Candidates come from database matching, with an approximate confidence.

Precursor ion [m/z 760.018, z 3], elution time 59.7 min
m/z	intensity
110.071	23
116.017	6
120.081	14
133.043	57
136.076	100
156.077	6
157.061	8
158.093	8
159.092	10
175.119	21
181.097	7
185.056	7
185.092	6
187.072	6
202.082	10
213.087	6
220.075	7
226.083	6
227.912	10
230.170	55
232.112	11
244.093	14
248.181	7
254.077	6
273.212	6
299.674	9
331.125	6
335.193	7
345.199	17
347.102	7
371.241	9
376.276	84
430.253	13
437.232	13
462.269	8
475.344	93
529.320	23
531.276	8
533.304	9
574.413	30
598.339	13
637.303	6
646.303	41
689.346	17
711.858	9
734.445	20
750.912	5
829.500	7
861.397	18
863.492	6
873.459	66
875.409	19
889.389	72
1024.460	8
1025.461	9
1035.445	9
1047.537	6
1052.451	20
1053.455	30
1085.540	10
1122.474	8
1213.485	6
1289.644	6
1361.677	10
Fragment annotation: 175.119 is y1 +R | 462.269 is y4 +SIS | 533.304 is y5 +A | 873.459 is y8 +PGW | 437.232 is y8^2+ | 1085.540 is y10 +PD | 430.253 is b2 +[+229.1629]-AE | 529.320 is b3 +V | 689.346 is b4 +C[+57.0215] | 875.409 is b6 +AD | 1035.445 is b7 +C[+57.0215] | 1122.474 is b8 +S | 158.093 is y1-NH3 | 273.212 is a1 | 347.102 is int(C[+57.0215]AD) | 133.043 is imm C(cam) | 159.092 is imm W | 230.170 is tag ion
Top hit: [+229.1629]-AEVC[+57.0215]ADC[+57.0215]SAPDPGWASISR (confident)
Chemical formula: C92[13C]4H149N26[15N]O33S2
Calculated monoisotopic mass: 2277.0357 Da
Explained intensity: 30%
From protein: ARF GTPase-activating protein GIT1 (GIT1, Q9Y2X7)
Position in protein: 8-26
Organism: Homo sapiens
Stretches of unproven order: A1-E2, A5-D6, P10-D11, P12-W14, S16-S18

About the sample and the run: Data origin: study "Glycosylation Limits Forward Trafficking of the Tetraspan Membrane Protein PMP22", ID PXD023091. Taxonomy: Homo sapiens. Experimental condition: strain: HEK293; material: cell lysate; treatment: anti-myc co-immunoprecipitation (PMP22 bait); extract: anti-myc immunoprecipitate; method: TMT 6-plex, MudPIT LC-MS/MS. The protein sample was treated with trypsin for digestion. The data were collected using HCD fragmentation.